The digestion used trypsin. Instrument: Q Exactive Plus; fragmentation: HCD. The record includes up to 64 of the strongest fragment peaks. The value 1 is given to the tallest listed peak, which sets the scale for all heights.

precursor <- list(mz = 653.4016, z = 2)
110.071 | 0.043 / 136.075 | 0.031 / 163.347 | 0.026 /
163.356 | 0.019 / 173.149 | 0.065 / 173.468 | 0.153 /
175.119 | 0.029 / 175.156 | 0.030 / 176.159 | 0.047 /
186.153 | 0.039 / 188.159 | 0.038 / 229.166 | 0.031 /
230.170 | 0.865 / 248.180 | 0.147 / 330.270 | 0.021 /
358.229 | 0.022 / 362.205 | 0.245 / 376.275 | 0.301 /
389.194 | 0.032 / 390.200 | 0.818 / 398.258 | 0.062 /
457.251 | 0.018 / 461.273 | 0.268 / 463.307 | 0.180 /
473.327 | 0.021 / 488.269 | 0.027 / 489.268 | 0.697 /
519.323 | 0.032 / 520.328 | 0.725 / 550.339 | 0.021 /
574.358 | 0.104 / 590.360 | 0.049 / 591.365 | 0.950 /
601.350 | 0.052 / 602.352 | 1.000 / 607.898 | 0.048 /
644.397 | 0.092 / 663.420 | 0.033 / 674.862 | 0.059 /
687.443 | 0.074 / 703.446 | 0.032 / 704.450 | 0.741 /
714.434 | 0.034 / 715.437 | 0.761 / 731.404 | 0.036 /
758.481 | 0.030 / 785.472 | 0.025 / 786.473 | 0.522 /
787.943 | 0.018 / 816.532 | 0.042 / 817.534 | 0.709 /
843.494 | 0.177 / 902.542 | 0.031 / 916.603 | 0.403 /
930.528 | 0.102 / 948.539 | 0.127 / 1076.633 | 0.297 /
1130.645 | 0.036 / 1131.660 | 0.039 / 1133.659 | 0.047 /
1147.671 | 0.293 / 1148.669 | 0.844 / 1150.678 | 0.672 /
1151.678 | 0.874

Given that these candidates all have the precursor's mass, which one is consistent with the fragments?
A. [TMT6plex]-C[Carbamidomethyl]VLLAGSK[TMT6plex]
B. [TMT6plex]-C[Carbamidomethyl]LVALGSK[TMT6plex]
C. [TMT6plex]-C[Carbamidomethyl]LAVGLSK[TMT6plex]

A ([TMT6plex]-C[Carbamidomethyl]VLLAGSK[TMT6plex]).

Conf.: 99%
Peak identities: y1 376.275, y2 463.307, y3 520.328, y4 591.365, y5 704.450, y6 817.534, y7 916.603, b1 390.200, b2 489.268, b3 602.352, b4 715.437, b5 786.473, b6 843.494, b7 930.528, a1 362.205, a2 461.273, a3 574.358, a4 687.443, a5 758.481, p-H2O(2+) 644.397, intact tag 230.170